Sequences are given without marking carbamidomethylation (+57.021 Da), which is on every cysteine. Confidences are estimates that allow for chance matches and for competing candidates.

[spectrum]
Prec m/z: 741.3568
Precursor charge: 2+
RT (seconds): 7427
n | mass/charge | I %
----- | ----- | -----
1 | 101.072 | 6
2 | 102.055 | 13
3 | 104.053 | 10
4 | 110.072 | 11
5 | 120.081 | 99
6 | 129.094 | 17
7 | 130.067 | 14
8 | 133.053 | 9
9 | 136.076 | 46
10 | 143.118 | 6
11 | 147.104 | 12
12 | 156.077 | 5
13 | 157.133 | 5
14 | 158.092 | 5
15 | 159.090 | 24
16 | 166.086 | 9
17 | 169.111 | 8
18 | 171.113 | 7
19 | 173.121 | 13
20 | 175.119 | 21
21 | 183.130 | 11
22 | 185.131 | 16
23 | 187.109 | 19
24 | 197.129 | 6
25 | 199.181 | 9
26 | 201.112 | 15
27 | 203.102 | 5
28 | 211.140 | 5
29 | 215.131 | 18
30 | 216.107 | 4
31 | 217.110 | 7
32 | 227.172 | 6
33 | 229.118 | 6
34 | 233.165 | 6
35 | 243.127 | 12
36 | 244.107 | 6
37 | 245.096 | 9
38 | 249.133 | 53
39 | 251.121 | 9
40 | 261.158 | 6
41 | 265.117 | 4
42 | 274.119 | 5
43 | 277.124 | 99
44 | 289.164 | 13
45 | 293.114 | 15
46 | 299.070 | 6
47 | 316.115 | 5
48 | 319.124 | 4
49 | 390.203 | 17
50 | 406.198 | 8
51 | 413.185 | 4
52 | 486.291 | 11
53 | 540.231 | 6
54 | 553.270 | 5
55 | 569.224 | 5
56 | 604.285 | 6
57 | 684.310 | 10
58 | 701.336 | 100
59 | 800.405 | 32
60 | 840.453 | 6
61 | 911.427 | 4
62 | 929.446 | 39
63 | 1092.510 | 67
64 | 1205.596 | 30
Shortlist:
* FEIYEVPWENR - secure, 99%
Chemical formula: C70H96N16O20
Monoisotopic mass: 1480.6987 Da
Mass error: +0.2 ppm
Bonds covered: 8 of 10
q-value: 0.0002
From protein: Cystatin-SN (CST1, P01037)
Taxon: Homo sapiens
Peak identities:
175.119,y1
289.164,y2
604.285,y4
701.336,y5
800.405,y6
929.446,y7
1092.510,y8
1205.596,y9
390.203,b3
553.270,b4
158.092,y1-NH3
684.310,y5-NH3
911.427,y7-H2O
197.129,internal-VP
229.118,internal-EV
265.117,internal-YE-CO
293.114,internal-YE
406.198,internal-EIY
413.185,internal-PWE
102.055,immonium E
120.081,immonium F
136.076,immonium Y
159.090,immonium W

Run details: The sample was taken from Homo sapiens. Experimental condition: material: saliva. enzyme=trypsin. The mass spectrometer used for acquisition was Q Exactive.